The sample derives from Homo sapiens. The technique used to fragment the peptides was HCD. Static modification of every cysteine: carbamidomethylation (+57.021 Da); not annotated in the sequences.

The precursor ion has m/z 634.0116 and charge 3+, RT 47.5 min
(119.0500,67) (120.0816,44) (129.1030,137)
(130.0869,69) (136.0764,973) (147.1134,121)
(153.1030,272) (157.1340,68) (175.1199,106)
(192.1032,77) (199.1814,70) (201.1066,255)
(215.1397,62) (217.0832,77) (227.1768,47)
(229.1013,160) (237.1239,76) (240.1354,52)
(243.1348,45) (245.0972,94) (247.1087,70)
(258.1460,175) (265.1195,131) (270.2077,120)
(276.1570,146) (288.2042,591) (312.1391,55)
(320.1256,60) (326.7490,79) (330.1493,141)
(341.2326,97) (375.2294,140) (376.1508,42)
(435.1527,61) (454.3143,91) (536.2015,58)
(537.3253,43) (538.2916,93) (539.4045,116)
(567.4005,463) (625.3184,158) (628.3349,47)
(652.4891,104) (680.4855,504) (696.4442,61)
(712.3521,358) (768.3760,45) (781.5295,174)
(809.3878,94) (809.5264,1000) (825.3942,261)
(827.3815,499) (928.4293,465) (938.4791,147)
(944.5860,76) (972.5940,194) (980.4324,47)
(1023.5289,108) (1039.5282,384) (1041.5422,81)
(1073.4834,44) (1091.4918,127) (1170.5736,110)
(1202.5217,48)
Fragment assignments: 147.1134 y1, 276.1570 y2, 375.2294 y3, 538.2916 y4, 625.3184 y5, 712.3521 y6, 827.3815 y7, 928.4293 y8, 1091.4918 y9, 341.2326 b3, 454.3143 b4, 567.4005 b5, 680.4855 b6, 809.5264 b7, 972.5940 b8, 537.3253 b9^2+, 129.1030 y1-H2O, 130.0869 y1-NH3, 258.1460 y2-H2O, 1073.4834 y9-H2O, 1202.5217 y10-H2O, 157.1340 a2, 539.4045 a5, 652.4891 a6, 781.5295 a7, 628.3349 prec-NH3^3+, 199.1814 internal LL-CO, 215.1397 internal LE-CO, 217.0832 internal TD, 227.1768 internal LL, 237.1239 internal YT-CO, 243.1348 internal LE, 247.1087 internal YT-H2O, 265.1195 internal YT, 136.0764 imm(Y)
Candidate sequences:
1) AIRLLLEYTDSSYVEK (99%)
Modifications: none
Mass error: +7.4 ppm
Bonds covered: 13 of 15
Taxon: Homo sapiens
Measured neutral mass: 1899.013 Da
Residues the ladder does not order: A1-R3